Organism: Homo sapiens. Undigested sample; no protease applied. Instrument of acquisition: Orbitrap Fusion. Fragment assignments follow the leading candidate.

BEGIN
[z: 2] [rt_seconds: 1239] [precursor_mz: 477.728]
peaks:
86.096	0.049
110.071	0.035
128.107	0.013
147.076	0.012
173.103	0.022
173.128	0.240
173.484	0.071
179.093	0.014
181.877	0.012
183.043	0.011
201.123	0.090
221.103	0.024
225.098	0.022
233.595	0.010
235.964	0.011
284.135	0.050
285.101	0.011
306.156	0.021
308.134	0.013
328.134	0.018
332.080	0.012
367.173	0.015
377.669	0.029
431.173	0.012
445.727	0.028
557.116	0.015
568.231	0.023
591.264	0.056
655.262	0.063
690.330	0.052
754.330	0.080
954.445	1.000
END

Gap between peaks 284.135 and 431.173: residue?
The difference is 147.038, which corresponds to methionine (M) with oxidation, residue mass 147.035.

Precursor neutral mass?
953.441 Da. Working: subtract the proton mass 1.00728 from the m/z, then multiply by 2.

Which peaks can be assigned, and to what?
147.076 y2, 284.135 y3, 431.173 y4, 568.231 y5, 655.262 y6, 328.134 y6²⁺, 754.330 y7, 377.669 y7²⁺, 201.123 b2, 367.173 y4-CH4SO, 591.264 y6-CH4SO, 690.330 y7-CH4SO, 173.128 a2, 445.727 precursor-CH4SO²⁺, 954.445 precursor, 86.096 immonium L/I, 110.071 immonium H

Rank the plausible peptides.
SLVSHM[Oxidation]HGA
Probability correct: 0.99

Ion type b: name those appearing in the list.
b2.

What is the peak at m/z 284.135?
The identity of the m/z 284.135 peak is y3: the last 3 residues (HGA), charge 1+.

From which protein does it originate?
Cytoplasmic dynein 2 heavy chain 1 (DYNC2H1, Q8NCM8), residues 2666 to 2674.

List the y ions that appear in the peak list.
y2, y3, y4, y5, y6 and y7.